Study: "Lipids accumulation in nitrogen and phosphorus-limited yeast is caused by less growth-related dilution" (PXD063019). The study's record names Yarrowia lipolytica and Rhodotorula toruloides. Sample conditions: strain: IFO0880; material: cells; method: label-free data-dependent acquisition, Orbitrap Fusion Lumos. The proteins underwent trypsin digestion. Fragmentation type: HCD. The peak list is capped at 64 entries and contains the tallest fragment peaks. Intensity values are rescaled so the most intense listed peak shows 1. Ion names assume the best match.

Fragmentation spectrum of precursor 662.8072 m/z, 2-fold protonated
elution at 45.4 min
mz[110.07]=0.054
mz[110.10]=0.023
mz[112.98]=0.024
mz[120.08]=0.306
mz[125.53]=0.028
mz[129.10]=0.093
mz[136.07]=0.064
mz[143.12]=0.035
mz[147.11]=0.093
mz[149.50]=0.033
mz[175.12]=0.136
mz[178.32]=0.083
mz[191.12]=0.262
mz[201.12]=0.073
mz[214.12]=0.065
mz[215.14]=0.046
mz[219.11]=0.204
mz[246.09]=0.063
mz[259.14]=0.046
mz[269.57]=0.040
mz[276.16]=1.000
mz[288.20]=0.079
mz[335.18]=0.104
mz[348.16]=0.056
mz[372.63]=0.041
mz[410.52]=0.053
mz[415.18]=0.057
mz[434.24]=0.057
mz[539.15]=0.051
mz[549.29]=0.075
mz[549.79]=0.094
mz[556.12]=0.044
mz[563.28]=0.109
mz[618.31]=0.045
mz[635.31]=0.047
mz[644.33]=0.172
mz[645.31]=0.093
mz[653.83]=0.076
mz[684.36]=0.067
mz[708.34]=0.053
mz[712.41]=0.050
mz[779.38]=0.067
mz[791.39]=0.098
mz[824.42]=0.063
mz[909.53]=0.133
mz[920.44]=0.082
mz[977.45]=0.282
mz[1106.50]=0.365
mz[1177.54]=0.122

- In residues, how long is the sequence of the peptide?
  It contains 12 residues.

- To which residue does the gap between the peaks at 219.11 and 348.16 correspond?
  Taking the difference yields 129.05, in agreement with glutamate (E), residue mass 129.04.

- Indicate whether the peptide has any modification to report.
  Nope.

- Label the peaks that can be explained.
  {"imm. F": 120.08, "y1-18": 129.10, "y1": 147.11, "a2": 191.12, "b2": 219.11, "y3": 335.18, "b3": 348.16, "int(GEEV)": 415.18, "y4": 434.24, "y5": 563.28, "y6-17": 645.31, "y7": 791.39, "y8": 920.44, "y9": 977.45, "y10": 1106.50, "y11": 1177.54}

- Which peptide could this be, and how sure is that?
    FAEGEEVEVGMK, probability 0.99

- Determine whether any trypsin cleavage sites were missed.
  No, none.

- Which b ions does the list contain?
  b2 and b3.